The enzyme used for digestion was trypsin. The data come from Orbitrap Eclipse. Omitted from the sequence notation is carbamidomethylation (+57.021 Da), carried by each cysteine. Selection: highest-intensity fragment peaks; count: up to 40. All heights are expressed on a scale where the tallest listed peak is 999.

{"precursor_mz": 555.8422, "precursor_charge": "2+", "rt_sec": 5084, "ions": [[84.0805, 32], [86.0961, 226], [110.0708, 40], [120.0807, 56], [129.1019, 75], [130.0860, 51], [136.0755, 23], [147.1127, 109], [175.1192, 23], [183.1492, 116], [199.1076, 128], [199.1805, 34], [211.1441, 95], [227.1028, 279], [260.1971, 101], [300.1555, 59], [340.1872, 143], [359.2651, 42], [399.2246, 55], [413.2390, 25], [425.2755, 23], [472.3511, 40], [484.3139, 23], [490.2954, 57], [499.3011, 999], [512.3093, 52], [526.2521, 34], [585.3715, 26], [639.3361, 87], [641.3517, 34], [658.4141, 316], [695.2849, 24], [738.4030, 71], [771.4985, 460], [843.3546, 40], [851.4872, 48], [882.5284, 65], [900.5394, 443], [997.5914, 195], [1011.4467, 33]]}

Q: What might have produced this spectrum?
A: LPEIGELVLK, secure

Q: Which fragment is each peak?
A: 147.1127 y1; 260.1971 y2; 359.2651 y3; 472.3511 y4; 658.4141 y6; 771.4985 y7; 900.5394 y8; 997.5914 y9; 499.3011 y9^2+; 211.1441 b2; 340.1872 b3; 639.3361 b6; 851.4872 b8; 129.1019 y1-H2O; 130.0860 y1-NH3; 882.5284 y8-H2O; 490.2954 y9-H2O^2+; 183.1492 a2; 199.1076 PE-CO internal; 227.1028 PE internal; 300.1555 EIG internal; 399.2246 GELV internal; 413.2390 IGEL internal; 526.2521 PEIGE internal; 84.0805 Imm-K-NH3; 86.0961 Imm-L/I

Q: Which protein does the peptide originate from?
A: Cell-cycle-control protein (Translation regulation), putative (TGME49_320430, A0A125YY09), residues 658 to 667.

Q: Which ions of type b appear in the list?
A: b2, b3, b6 and b8.

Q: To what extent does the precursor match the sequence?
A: Taking 555.8421 as the calculated m/z, the error equals +0.2 ppm.